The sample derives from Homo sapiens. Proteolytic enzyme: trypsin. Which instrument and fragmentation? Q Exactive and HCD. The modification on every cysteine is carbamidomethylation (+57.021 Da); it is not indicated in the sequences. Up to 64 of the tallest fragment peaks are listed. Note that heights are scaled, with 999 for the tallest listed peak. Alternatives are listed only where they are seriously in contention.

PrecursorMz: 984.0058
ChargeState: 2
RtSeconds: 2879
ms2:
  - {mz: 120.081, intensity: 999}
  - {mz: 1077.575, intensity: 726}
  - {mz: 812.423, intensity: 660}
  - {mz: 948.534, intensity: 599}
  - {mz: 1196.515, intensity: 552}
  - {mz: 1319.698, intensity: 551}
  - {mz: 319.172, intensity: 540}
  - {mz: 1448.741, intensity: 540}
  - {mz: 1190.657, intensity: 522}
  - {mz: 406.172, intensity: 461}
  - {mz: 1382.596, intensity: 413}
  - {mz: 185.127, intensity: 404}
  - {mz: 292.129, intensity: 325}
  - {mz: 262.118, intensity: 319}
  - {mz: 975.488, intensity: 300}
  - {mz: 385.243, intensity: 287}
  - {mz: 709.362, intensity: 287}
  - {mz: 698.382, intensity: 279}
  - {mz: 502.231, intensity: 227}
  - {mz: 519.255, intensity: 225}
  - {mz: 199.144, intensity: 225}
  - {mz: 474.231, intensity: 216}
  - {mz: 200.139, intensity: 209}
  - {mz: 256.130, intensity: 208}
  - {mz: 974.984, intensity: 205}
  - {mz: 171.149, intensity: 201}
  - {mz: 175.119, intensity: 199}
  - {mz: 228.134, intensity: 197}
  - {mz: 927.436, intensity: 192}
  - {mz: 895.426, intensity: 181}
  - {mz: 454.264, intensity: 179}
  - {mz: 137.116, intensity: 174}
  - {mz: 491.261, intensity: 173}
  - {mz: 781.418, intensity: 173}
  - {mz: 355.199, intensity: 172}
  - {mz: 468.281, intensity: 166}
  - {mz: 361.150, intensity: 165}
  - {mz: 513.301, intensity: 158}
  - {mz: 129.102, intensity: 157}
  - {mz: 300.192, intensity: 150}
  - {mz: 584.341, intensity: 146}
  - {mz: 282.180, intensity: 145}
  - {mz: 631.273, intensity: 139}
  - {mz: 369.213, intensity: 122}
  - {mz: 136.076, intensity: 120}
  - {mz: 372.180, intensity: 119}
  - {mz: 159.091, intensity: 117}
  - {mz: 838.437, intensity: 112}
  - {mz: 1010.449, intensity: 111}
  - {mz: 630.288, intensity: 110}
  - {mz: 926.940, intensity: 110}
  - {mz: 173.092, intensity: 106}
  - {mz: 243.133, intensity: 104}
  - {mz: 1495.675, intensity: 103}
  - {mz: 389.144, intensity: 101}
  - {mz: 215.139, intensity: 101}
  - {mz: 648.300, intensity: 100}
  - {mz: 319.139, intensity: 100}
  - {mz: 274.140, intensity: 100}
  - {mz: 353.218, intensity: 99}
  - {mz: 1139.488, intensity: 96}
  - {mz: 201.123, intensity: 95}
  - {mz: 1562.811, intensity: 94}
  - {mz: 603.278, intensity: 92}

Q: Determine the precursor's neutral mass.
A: Applying (m/z − 1.00728) × 2 yields 1965.997 Da.

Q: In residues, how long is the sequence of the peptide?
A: 17 residues in total.

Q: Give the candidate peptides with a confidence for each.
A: SGFNLEELEK(+8)NNAQSIR(+10)
Certainty: near certain

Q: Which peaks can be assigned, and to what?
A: 120.081 (F immonium) | 1077.575 (y9) | 812.423 (y7) | 948.534 (y8) | 1319.698 (y11) | 1448.741 (y12) | 1190.657 (y10) | 406.172 (b4) | 185.127 (y1) | 292.129 (b3) | 262.118 (int FN) | 975.488 (precursor-NH3++) | 385.243 (y3) | 698.382 (y6) | 502.231 (b5-NH3) | 519.255 (b5) | 200.139 (int NL-CO) | 228.134 (int NL) | 491.261 (a5) | 781.418 (y13++) | 513.301 (y4) | 584.341 (y5) | 631.273 (b6-NH3) | 838.437 (y14++) | 630.288 (b6-H2O) | 243.133 (int LE) | 389.144 (b4-NH3) | 215.139 (int LE-CO) | 648.300 (b6) | 319.139 (int GFN) | 201.123 (int SI)

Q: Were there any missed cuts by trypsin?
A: Missed sites: 0.

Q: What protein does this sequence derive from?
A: Guanine nucleotide-binding protein-like 3 (GNL3, Q9BVP2), residues 425 to 441.